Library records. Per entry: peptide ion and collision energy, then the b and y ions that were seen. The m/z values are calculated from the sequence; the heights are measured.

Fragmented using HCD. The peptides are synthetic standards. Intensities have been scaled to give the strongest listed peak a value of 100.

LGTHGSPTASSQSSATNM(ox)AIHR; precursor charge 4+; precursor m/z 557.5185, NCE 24
171.1128 2 b2
175.1190 10 y1
312.1779 6 y2
325.6665 4 b7++
376.1903 13 b8++
379.1923 2 y6++
409.2194 2 b4
411.1998 5 y11+++
411.7089 16 b9++
425.2619 4 y3
429.7162 5 y7++
440.2104 7 y12+++
455.2249 20 b10++
465.2347 9 y8++
466.2408 1 b5
469.2211 9 y13+++
492.9002 2 y14+++
496.2990 4 y4
498.7409 5 b11++
508.7507 21 y9++
552.2667 100 y10++
553.2729 88 b6
558.9337 7 y16+++
562.7702 5 b12++
606.2862 4 b13++
616.2960 40 y11++
649.8022 2 b14++
659.8121 54 y12++
685.3207 16 b15++
686.3204 5 y20+++
703.3281 48 y13++
705.3275 1 y21+++
738.8466 27 y14++
751.3734 15 b8
757.3774 5 y6
789.3705 6 y15++
822.4105 28 b9
858.4250 5 y7
909.4424 7 b10
978.4531 4 y19++
996.4745 4 b11
1016.4942 1 y9
1103.5262 2 y10

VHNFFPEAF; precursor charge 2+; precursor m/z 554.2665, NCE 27
166.0863 93 y1
237.1234 40 y2
323.1608 3 b5++
351.1775 8 b3
366.1660 2 y3
371.6872 13 b6++
436.2085 9 b7++
463.2187 33 y4
471.7271 8 b8++
498.2459 23 b4
610.2871 3 y5
645.3143 100 b5
742.3671 4 b6
871.4097 52 b7
942.4468 36 b8

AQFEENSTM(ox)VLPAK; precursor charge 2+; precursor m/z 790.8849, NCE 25
147.1128 5 y1
200.1030 48 b2
218.1499 3 y2
315.2027 100 y3
347.1714 13 b3
428.2867 17 y4
476.2140 6 b4
527.3552 3 y5
605.2566 4 b5
674.3906 3 y6
691.3370 10 y12++
719.2995 2 b6
755.3663 1 y13++
775.4382 4 y7
806.3315 1 b7
862.4703 7 y8
976.5132 11 y9
1054.4146 1 b9
1105.5558 12 y10
1153.4830 3 b10
1234.5984 11 y11
1266.5671 7 b11
1381.6667 16 y12

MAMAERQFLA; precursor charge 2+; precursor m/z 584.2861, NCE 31
203.0849 100 b2
203.1390 34 y2
334.1254 22 b3
405.1625 5 b4
409.6860 28 b7++
483.2202 19 b8++
634.3671 16 y5
690.3062 9 b6
763.4097 44 y6
818.3647 44 b7
834.4468 89 y7
1036.5244 58 y9
1078.5172 5 b9

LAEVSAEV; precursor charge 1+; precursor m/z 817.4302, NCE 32
185.1284 57 b2
247.1288 6 y2
314.1711 100 b3
318.1660 3 y3
405.1980 6 y4
413.2395 14 b4
500.2715 12 b5
504.2664 3 y5
571.3086 7 b6
700.3512 5 b7

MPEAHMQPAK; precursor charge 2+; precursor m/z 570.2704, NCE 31
147.1128 14 y1
218.1499 4 y2
229.1005 6 b2
315.2027 29 y3
356.1840 3 y6++
358.1431 10 b3
391.7025 6 y7++
413.1727 5 b7++
429.1802 4 b4
443.2613 4 y4
456.2238 6 y8++
461.6991 3 b8++
497.2177 2 b9++
504.7502 100 y9++
566.2391 8 b5
574.3018 12 y5
697.2796 6 b6
711.3607 16 y6
782.3978 18 y7
825.3382 16 b7
911.4404 20 y8
993.4281 5 b9
1008.4931 27 y9